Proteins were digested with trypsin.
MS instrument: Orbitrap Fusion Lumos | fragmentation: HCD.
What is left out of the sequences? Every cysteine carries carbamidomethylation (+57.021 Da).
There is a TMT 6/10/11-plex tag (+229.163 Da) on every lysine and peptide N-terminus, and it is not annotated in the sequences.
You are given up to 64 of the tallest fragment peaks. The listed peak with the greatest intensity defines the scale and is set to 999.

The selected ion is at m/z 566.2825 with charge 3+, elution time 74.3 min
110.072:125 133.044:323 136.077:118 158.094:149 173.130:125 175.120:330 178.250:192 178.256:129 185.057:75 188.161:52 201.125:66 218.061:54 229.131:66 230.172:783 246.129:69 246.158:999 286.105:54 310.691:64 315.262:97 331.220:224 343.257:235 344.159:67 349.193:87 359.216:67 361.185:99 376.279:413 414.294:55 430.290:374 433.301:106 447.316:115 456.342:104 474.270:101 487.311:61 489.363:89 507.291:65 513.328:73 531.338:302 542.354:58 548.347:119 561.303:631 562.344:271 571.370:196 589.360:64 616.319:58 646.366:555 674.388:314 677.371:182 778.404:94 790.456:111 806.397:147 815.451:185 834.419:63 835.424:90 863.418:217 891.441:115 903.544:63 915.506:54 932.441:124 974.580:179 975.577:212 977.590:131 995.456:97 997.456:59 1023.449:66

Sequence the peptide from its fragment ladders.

The precursor ion (m/z 566.2825, charge 3+) has a neutral mass of 1695.826 Da.

y ladder, starting at 19.018 for water plus a proton, read from the C-terminus:
y1 175.120: +156.102 = R
y2 246.158: +71.038 = A
y3 361.185: +115.027 = D
y4 474.270: +113.085 = L/I
y5 561.303: +87.033 = S
y6 674.388: +113.085 = L/I
y7 834.419: +160.031 = C(+57.02)
y8 891.441: +57.022 = G
Difference between MH+ and the last y ion: 805.39 = an unresolved gap

b series, read from the N-terminus, beginning at a proton (1.007):
b1 331.220: +330.213 = T with the terminal +229.16
b2 430.290: +99.070 = V
b3 531.338: +101.048 = T
b4 646.366: +115.028 = D
b5 806.397: +160.031 = C(+57.02)
b6 863.418: +57.021 = G
b7 1023.449: +160.031 = C(+57.02)

The matched peptide reads TVTDCGCLSIDAR and has a calculated mass of 1695.812 Da. The ladders do not distinguish L from I.

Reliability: 0.99
What each peak is:
Imm-C(cam): 133.04
y1-NH3: 158.09
internal VT-CO: 173.13
y1: 175.12
internal VT: 201.13
internal CG: 218.06
y2-NH3: 229.13
tag ion: 230.17
y2: 246.16
b1: 331.22
y3-NH3: 344.16
y3: 361.19
b2: 430.29
y4: 474.27
b3-H2O: 513.33
b3: 531.34
y5: 561.30
b4: 646.37
y6: 674.39
a5: 778.40
b5: 806.40
y7: 834.42
a6: 835.42
b6: 863.42
y8: 891.44
a7: 995.46
b7: 1023.45